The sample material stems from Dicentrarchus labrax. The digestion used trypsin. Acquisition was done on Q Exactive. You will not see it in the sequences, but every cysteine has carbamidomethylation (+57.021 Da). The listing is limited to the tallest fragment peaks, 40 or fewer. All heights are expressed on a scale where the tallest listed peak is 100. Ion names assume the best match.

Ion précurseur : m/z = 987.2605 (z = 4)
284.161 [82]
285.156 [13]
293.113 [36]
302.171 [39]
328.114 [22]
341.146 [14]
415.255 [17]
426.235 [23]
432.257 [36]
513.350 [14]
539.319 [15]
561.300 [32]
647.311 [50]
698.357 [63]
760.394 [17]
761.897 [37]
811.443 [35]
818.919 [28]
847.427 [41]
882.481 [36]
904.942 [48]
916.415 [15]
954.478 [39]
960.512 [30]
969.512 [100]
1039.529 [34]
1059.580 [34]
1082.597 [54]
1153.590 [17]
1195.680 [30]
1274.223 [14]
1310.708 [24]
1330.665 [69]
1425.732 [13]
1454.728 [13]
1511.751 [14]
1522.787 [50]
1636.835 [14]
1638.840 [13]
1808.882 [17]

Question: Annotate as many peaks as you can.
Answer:
- 432.257: y4
- 561.300: y5
- 698.357: y6
- 811.443: y7
- 882.481: y8
- 969.512: y9
- 1082.597: y10
- 1195.680: y11
- 1310.708: y12
- 1425.732: y13
- 1522.787: y14
- 761.897: y14 2+
- 1636.835: y15
- 818.919: y15 2+
- 1808.882: y17
- 904.942: y17 2+
- 954.478: y18 2+
- 1039.529: y20 2+
- 302.171: b3
- 415.255: b4
- 1330.665: b12
- 284.161: b3-H2O
- 1511.751: b14-NH3
- 285.156: int(NLG)
- 328.114: int(PDD)
- 426.235: int(PTIN)
- 539.319: int(PTINL)

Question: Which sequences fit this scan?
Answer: STLLSTIQEHGYPTINLGIVGDNPDDLLSALHEGISR - 99%

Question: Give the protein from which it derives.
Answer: Gephyrin (A0A8C4EKL2), residues 599 to 635 (shared; other genes: 9).

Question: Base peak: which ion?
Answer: m/z 969.512 = y9; the last 9 residues (SALHEGISR), charge 1+.